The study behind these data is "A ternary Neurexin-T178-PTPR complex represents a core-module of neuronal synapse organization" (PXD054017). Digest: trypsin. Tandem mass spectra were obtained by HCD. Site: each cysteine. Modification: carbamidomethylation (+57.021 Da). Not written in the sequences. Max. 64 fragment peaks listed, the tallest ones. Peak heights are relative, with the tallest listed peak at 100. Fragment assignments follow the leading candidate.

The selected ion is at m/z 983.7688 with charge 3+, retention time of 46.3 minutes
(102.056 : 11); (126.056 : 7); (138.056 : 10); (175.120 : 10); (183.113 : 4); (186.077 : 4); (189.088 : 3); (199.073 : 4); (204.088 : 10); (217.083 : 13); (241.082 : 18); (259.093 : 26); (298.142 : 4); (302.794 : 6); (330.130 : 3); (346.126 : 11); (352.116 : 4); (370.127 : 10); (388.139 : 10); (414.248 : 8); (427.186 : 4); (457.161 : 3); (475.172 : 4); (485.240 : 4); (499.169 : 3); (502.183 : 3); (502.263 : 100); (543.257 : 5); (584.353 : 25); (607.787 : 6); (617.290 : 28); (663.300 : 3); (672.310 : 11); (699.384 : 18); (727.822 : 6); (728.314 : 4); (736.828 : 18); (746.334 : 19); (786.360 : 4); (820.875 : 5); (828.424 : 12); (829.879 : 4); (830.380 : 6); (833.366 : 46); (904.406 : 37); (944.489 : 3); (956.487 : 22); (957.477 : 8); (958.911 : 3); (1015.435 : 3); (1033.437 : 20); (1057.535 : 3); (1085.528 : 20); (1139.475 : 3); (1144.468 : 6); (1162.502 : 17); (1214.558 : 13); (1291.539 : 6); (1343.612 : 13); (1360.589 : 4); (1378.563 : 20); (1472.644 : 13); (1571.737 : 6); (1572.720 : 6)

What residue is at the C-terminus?
Arginine, written R.

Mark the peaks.
  102.056 immonium E
  175.120 y1
  189.088 int. SE-CO
  199.073 int. SE-H2O
  217.083 int. SE
  241.082 int. EE-H2O
  259.093 int. EE
  330.130 int. EEA
  346.126 int. SEE
  370.127 int. EEE-H2O
  388.139 int. EEE
  414.248 b4
  475.172 int. SEEE
  485.240 y4-NH3
  502.183 int. DEQE
  502.263 y4
  543.257 b10 2+
  584.353 b6
  607.787 b11 2+
  617.290 y5
  663.300 b12-H2O 2+
  672.310 b12 2+
  699.384 b7
  727.822 b13-H2O 2+
  728.314 y6-H2O
  736.828 b13 2+
  746.334 y6
  786.360 b14 2+
  820.875 b15-H2O 2+
  828.424 b8
  829.879 b15 2+
  830.380 b15 2+ 13C
  833.366 y7
  904.406 y8
  956.487 b9
  958.911 b17 2+
  1015.435 y9-H2O
  1033.437 y9
  1057.535 a10
  1085.528 b10
  1144.468 y10-H2O
  1162.502 y10
  1214.558 b11
  1291.539 y11
  1343.612 b12
  1378.563 y12
  1472.644 b13
  1571.737 b14

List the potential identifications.
1. RGSLGIDEQEEEEVSEEEASEDPTER 0.99

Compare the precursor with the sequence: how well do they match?
With a calculated m/z of 983.7620, the error comes to +6.9 ppm.